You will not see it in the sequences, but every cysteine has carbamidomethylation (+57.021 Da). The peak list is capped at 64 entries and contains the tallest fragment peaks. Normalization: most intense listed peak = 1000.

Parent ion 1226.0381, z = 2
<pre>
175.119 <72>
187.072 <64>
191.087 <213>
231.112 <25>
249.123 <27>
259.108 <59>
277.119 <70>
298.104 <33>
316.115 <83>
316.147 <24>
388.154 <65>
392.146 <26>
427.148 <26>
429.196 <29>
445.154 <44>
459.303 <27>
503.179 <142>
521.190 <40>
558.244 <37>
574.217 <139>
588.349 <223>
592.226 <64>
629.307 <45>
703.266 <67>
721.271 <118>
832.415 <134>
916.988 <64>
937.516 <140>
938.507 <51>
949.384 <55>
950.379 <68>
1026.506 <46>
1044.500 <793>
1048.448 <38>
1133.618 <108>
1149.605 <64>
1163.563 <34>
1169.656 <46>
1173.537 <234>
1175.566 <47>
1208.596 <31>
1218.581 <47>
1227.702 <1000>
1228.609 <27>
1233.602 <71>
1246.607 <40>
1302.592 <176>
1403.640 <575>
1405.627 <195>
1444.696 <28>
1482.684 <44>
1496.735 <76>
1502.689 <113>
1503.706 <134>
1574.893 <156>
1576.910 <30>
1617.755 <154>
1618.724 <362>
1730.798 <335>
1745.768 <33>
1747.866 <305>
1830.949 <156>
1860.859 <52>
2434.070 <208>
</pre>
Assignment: EFEDAELDVTEEPDEDERVGK - 99%
Mods: none
Mass error: +0.3 ppm
Share of listed intensity explained: 49%
Residues whose order the peaks leave open: E1-F2, E3-D4, P13-D14, E15-D16, R18-K21
Peaks accounted for: y9 1044.500, y12 1403.640, y15 1730.798, y10 1173.537, y5 588.349, y11 1302.592, y14 1617.755, b4-H2O 503.179, b5-H2O 574.217, y7 832.415, b6 721.271, y13 1502.689, internal-EDA 316.115, b2 277.119, b6-H2O 703.266, b3-H2O 388.154, b5 592.226, internal-DA 187.072, b2-H2O 259.108, b8 949.384, internal-EDAE 445.154, b4 521.190, b9 1048.448, internal-EDA-H2O 298.104, internal-DAEL 429.196, a2 249.123, y4 459.303, internal-FED 392.146

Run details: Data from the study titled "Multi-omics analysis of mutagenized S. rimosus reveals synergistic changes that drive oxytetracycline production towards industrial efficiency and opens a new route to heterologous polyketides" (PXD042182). The sample derives from Streptomyces rimosus subsp. rimosus. Sample details: material: cells. Digestion protease: trypsin. Data were collected on Q Exactive HF. Processing: isotope clusters collapsed and converted to charge 1; other peaks left as measured.